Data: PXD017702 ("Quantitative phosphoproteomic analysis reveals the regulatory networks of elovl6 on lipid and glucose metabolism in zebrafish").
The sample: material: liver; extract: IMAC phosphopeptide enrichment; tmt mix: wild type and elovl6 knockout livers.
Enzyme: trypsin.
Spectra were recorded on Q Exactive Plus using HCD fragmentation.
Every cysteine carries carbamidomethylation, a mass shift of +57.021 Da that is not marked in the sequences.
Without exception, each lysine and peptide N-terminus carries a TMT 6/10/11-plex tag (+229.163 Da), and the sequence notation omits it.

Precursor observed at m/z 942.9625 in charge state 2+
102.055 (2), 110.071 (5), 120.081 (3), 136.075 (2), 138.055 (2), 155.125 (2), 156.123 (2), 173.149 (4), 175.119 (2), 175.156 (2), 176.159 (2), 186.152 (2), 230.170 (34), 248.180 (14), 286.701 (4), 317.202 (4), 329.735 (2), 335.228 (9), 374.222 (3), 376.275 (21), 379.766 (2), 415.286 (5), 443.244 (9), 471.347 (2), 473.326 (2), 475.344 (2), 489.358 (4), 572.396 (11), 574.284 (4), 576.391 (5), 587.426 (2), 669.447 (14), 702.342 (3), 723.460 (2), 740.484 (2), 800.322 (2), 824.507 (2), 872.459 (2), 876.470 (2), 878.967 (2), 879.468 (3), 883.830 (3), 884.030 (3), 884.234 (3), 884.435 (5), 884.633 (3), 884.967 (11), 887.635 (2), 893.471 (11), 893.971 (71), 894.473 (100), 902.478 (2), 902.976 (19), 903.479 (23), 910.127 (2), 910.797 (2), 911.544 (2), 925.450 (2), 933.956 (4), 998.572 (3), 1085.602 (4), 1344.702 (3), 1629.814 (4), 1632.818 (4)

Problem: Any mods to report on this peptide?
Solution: Yes, it bears phosphorylation on S3.

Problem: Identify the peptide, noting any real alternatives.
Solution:
- SGS[Phospho]MQSSSTFSLK (99%)

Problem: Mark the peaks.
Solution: {"120.081": "imm F", "230.170": "whole tag", "317.202": "b1+", "374.222": "b2+", "376.275": "y1+", "443.244": "b3-H3PO4+", "471.347": "y2-H2O+", "489.358": "y2+", "574.284": "b4-H3PO4+", "576.391": "y3+", "702.342": "b5-H3PO4+", "723.460": "y4+", "800.322": "b5+", "824.507": "y5+", "893.971": "prec-H3PO4++", "894.473": "prec-H3PO4++ M+1", "911.544": "y6+", "933.956": "prec-H2O++", "998.572": "y7+", "1085.602": "y8+", "1344.702": "y10+"}

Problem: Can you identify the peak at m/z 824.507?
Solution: Identity of m/z 824.507: y5+ - the last 5 residues (TFSLK), charge 1+.

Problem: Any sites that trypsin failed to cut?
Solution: Missed cleavages: none.

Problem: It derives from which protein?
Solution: Transmembrane protein 131 isoform X1 (tmem131, A0A8M2BDB2), residues 1212 to 1224.

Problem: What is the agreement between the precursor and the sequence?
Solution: Theoretical m/z 942.9626; mass error -0.1 ppm.